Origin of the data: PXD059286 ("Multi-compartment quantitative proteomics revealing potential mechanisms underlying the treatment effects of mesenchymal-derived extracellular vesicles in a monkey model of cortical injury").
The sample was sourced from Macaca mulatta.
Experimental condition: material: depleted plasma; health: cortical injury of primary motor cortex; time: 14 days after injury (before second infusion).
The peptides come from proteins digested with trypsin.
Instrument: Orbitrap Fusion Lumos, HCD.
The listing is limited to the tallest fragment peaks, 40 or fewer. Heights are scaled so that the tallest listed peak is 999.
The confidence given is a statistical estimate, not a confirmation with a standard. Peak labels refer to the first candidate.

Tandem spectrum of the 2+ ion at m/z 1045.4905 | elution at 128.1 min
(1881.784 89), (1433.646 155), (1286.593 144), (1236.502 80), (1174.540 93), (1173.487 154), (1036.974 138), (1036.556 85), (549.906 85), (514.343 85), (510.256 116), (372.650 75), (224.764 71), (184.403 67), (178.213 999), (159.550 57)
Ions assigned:
y4: 510.256
y10: 1173.487
y11 +L: 1286.593
y12 +F: 1433.646
prec-NH3++: 1036.974
Candidate: [-17.0265]-QVGNKFFLTNGEMMTFDK
ID confidence: low
Other candidates: none close
Precursor neutral mass: 2088.966 Da